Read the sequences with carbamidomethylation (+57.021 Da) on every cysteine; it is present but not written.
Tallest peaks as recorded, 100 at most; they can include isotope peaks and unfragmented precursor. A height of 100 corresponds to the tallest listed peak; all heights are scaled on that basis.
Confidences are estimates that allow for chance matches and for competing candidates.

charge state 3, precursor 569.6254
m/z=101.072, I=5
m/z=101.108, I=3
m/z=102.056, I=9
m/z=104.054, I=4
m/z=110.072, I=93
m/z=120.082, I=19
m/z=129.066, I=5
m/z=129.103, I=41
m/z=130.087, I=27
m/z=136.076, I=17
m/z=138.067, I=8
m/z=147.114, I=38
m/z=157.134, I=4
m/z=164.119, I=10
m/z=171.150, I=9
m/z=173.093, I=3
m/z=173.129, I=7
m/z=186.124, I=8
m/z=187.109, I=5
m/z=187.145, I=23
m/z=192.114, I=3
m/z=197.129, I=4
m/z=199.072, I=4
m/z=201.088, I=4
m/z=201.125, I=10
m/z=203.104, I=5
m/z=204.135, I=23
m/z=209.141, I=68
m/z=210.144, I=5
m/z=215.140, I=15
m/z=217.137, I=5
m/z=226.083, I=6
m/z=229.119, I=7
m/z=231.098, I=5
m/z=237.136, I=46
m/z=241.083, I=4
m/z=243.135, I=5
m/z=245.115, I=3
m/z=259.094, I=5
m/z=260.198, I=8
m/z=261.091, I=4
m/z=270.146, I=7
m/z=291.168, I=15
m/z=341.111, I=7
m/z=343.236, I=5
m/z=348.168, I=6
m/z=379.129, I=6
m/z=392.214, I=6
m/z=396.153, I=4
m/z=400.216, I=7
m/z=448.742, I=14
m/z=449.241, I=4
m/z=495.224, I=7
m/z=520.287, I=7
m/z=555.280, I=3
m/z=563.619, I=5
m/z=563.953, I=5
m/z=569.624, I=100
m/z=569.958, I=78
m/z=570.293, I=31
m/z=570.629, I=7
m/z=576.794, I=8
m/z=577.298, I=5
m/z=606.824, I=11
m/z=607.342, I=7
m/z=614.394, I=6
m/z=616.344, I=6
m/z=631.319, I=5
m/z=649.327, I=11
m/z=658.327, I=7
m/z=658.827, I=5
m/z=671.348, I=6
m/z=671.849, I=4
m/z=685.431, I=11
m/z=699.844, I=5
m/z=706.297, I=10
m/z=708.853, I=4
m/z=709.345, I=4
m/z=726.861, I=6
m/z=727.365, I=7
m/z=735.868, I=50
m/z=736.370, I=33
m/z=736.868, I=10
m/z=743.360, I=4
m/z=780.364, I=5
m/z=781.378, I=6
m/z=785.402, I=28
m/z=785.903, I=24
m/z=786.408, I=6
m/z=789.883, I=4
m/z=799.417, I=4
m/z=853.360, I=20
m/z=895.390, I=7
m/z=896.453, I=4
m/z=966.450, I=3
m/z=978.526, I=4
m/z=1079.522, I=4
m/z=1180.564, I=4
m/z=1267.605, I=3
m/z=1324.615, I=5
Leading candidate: HVEEFSPRAVYTSGK - very strong
PTMs: none
Chemical formula: C76H115N21O24
Theoretical neutral mass: 1705.8424 Da
Mass error: +7.0 ppm
Matched intensity: 74%
Cleavages seen: 9 of 14
Organism: Homo sapiens
Residues the ladder does not order: F5-V10
What each peak is:
101.108  immonium K
102.056  immonium E
110.072  immonium H
120.082  immonium F
129.103  y1-H2O+
130.087  y1-NH3+
136.076  immonium Y
147.114  y1+
186.124  y2-H2O+
187.109  y2-NH3+
201.125  internal VE-CO
204.135  y2+
209.141  a2+
210.144  a2+ isotope
229.119  internal VE
231.098  internal EE-CO
237.136  b2+
241.083  internal EE-H2O
259.094  internal EE
291.168  y3+
348.168  b3-H2O+
392.214  y4+
495.224  b4+
555.280  y5+
563.619  p-H2O+++
563.953  p-H2O+++ isotope
569.624  p+++
569.958  p+++ isotope
570.293  p+++ 2nd isotope
570.629  p+++ 3rd isotope
576.794  b10++
577.298  b10++ isotope
606.824  y11++
649.327  b11-H2O++
658.327  b11++
658.827  b11++ isotope
671.348  y12++
671.849  y12++ isotope
699.844  b12-H2O++
708.853  b12++
726.861  y13-H2O++
727.365  y13-H2O++ isotope
735.868  y13++
736.370  y13++ isotope
736.868  y13++ 2nd isotope
743.360  b13-H2O++
785.402  y14++
785.903  y14++ isotope
786.408  y14++ 2nd isotope

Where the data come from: The sample was obtained from Homo sapiens. Experimental condition: method: Q Exactive, LC-MS/MS. The enzyme used for digestion was trypsin. Fragmentation by HCD.